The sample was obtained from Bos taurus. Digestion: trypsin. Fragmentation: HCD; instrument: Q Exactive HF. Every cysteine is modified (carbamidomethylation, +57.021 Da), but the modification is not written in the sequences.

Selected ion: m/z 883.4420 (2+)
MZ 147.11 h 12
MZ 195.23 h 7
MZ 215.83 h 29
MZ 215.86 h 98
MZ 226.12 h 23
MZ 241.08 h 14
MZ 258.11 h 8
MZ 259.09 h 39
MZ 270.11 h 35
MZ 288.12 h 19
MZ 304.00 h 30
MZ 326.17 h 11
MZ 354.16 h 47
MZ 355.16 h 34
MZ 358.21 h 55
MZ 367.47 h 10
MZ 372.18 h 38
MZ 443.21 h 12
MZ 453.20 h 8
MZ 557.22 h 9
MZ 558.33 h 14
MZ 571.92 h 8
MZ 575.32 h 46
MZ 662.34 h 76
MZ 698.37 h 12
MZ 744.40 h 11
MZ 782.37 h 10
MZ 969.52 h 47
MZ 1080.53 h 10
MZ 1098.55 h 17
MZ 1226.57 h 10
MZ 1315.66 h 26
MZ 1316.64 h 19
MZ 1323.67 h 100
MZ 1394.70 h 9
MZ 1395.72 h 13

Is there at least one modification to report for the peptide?
No modifications to list.

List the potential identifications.
EELAPQEPQWSLPNK (prob. 99%)

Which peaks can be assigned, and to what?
{"y_1": 147.11, "y_3": 358.21, "y_5": 558.33, "y_6": 744.40, "y_8": 969.52, "y_9": 1098.55, "y_11": 1323.67, "y_11++": 662.34, "y_12": 1394.70, "b_2": 259.09, "b_3": 372.18, "b_4": 443.21, "y_9-H2O": 1080.53, "b_2-H2O": 241.08, "b_3-H2O": 354.16, "internal PQ": 226.12, "internal QE": 258.11, "internal PQE": 355.16}

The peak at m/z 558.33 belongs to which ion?
Identity of m/z 558.33: y_5 - the last 5 residues (SLPNK), charge 1+.

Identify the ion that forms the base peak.
m/z 1323.67 represents y_11, namely the last 11 residues (PQEPQWSLPNK), charge 1+.

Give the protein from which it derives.
MAP7 domain containing 1 (MAP7D1, A0A3Q1LNR7), residues 857 to 871.

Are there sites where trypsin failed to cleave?
None.